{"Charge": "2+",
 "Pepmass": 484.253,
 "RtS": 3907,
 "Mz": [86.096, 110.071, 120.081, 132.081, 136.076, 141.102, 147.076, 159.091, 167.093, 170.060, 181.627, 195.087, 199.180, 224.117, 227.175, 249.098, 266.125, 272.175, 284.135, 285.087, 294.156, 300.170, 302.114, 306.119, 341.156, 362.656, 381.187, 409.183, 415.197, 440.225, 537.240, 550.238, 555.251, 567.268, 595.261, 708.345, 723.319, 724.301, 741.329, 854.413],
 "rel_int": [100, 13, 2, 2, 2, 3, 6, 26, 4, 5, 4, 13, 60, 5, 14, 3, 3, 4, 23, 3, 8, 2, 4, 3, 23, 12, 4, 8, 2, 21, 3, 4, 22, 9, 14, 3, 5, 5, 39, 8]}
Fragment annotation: y1 +Q (147.076), y2 +H (284.135), y3 +G (341.156), y4 +V (440.225), y5 +D (555.251), y6 +W (741.329), y7 +L (854.413), b2 +IL (227.175), y2-H2O (266.125), y5-H2O (537.240), y6-H2O (723.319), y6-NH3 (724.301), y6-NH3^2+ (362.656), a2 (199.180), int(GH-CO) (167.093), int(GH) (195.087), int(LW-CO) (272.175), int(VGH) (294.156), int(LW) (300.170), int(WD) (302.114), int(DVGH) (409.183), int(LWD) (415.197), L/I immonium (86.096), H immonium (110.071), W immonium (159.091)
Peptide: ILWDVGHQ - 0.99
Modifications: none
Formula: C45H66N12O12
Monoisotopic mass: 966.4923 Da
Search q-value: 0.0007
Measured neutral mass: 966.491 Da
Cleavage: one end was not made by the enzyme

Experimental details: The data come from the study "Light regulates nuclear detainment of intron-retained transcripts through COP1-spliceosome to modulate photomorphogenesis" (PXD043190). The sample comes from Arabidopsis thaliana. Experimental condition: genotype: DCS2 overexpression (YFP tag); treatment: immunoprecipitation bait DCS2 (YFP tag). The proteins underwent trypsin digestion. Instrument: Orbitrap Fusion (fragmentation by HCD).